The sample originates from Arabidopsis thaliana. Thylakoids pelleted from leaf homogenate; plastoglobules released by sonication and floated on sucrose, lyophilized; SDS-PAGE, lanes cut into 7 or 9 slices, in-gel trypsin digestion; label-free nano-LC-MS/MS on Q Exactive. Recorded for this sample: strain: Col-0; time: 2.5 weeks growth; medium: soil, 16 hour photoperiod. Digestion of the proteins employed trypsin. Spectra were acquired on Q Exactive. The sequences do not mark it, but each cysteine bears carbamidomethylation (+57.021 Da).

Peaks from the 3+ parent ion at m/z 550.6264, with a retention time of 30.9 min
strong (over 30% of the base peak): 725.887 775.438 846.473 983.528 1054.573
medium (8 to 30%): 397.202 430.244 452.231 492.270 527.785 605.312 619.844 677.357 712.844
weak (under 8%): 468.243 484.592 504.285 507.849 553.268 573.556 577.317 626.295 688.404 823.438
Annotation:
y6	688.404
y7 +S	775.438
y8 +A	846.473
y9 +H	983.528
y9++	492.270
y10 +A	1054.573
y10++	527.785
y12++ +AI	619.844
y13++ +D	677.357
y14++ +P	725.887
int. PDAIA	468.243
Peptide candidates:
1. AQPDAIAHASAEIISR (99%)
Mods: none
Precursor error: +2.5 ppm
Intensity explained: 81%
Bond coverage: 8 of 15
Neutral mass: 1648.857 Da
Residues the ladder does not order: A1-Q2, A5-I6, A11-R16